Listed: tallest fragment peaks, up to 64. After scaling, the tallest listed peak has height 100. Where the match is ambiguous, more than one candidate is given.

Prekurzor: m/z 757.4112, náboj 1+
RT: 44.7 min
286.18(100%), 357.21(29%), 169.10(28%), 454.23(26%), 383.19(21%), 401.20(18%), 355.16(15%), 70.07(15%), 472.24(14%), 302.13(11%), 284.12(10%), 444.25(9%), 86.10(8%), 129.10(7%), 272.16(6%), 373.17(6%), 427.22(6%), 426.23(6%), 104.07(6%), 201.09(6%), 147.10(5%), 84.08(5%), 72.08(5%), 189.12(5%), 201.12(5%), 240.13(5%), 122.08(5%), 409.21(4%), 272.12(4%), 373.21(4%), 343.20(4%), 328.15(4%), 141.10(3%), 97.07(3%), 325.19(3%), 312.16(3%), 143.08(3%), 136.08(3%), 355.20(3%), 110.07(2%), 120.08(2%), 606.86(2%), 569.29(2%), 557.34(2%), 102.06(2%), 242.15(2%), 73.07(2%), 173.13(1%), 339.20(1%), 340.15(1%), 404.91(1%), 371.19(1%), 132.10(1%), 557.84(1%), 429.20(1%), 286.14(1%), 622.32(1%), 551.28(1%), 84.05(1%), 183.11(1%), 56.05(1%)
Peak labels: 286.18 [y(3)], 357.21 [y(4)], 169.10 [AP internal], 454.23 [b(5)-H2O], 383.19 [b(4)-H2O], 401.20 [b(4)], 70.07 [imm P], 472.24 [b(5)], 302.13 [b(3)], 444.25 [a(5)], 272.16 [TVA internal], 201.09 [b(2)], 72.08 [imm V], 189.12 [y(2)], 201.12 [TV internal], 240.13 [APA internal], 141.10 [AP-CO internal], 569.29 [b(6)], 102.06 [imm E], 173.13 [TV-CO internal], 339.20 [y(4)-H2O], 622.32 [b(7)-H2O], 551.28 [b(6)-H2O], 84.05 [imm E-H2O], 183.11 [TV-H2O internal]
Candidates, best first:
  AETVAPAV (secure)
Elemental formula: C33H56N8O12; Mass error: +2.8 ppm; Species: Homo sapiens; Neutral mass: 756.404 Da

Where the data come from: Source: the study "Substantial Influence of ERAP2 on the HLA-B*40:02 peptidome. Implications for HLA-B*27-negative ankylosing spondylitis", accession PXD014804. The biological material was derived from Homo sapiens. Recorded for this sample: strain: HMy2.C1R transfected with HLA-B*40:02; material: B lymphoblastoid cells; extract: HLA class I-bound peptides (W6/32 immunoaffinity, acid elution). These are peptides measured without any protease digest. The instrument in this experiment was Q Exactive; ions were fragmented by HCD.